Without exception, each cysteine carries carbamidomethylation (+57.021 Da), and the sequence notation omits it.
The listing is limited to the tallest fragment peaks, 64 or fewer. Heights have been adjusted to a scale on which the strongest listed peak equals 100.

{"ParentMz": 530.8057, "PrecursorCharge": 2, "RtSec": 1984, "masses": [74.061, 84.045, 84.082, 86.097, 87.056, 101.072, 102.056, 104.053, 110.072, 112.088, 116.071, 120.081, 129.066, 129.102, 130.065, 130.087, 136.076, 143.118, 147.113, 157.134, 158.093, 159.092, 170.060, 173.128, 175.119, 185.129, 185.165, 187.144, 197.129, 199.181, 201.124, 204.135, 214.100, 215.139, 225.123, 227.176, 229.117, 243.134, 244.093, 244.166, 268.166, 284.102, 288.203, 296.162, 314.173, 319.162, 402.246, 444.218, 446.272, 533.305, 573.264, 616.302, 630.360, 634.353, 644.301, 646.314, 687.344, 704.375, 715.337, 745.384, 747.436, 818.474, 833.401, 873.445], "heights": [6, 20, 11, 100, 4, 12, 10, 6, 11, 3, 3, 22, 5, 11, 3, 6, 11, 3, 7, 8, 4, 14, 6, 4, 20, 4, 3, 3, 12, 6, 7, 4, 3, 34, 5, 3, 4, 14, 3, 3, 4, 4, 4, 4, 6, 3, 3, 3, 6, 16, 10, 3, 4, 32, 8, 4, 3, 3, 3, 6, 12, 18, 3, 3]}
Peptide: ELALTSGTIR, confident
Modifications: none
Formula: C45H81N13O16
Monoisotopic mass: 1059.5924 Da
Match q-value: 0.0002
Order taken from the database: E1-L2, G7-T8
Peak annotations:
m/z 86.097: imm. L/I
m/z 215.139: a(2)
m/z 634.353: y(6)
m/z 175.119: y(1)
m/z 84.045: imm. E-H2O
m/z 818.474: y(8)
m/z 533.305: y(5)
m/z 243.134: b(2)
m/z 747.436: y(7)
m/z 102.056: a(1)
m/z 157.134: int. LA-CO
m/z 74.061: imm. T
m/z 446.272: y(4)
m/z 314.173: b(3)
m/z 225.123: b(2)-H2O
m/z 288.203: y(2)
m/z 185.129: int. LA
m/z 296.162: b(3)-H2O
m/z 158.093: y(1)-NH3
m/z 112.088: imm. R-NH3

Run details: Enzymatic digestion was performed using trypsin. How were the ions fragmented? By HCD.